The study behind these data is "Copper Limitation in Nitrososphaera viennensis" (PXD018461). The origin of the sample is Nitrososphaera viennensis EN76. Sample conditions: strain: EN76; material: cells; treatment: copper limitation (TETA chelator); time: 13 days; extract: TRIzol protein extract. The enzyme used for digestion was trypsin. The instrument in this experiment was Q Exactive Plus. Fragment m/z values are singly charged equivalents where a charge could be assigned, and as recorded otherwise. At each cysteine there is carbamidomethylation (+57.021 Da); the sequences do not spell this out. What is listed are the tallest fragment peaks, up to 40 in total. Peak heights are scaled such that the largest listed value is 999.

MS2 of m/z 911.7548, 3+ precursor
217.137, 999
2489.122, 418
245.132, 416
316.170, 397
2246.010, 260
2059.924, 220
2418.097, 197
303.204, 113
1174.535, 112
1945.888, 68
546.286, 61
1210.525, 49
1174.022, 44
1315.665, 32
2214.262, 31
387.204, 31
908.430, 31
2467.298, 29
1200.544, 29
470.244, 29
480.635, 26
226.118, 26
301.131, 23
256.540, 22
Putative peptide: MIAATWNMQGSSHSQENKWNEGVK
Probability correct: 90%
Modifications: none
Chemical formula: C116H177N35O38S2
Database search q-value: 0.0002
Protein: Endonuclease/exonuclease/phosphatase (NVIE_021820, A0A060HTM5)
Taxon: Nitrososphaera viennensis
Observed mass: 2732.243 Da
Labelled peaks: 217.137 [a2], 245.132 [b2], 301.131 [WN internal], 303.204 [y3], 316.170 [b3], 387.204 [b4], 470.244 [b5-H2O], 546.286 [y5], 1174.022 [y20++], 1200.544 [y21-H2O++], 1945.888 [y17], 2059.924 [y18], 2246.010 [y19], 2418.097 [y21], 2489.122 [y22]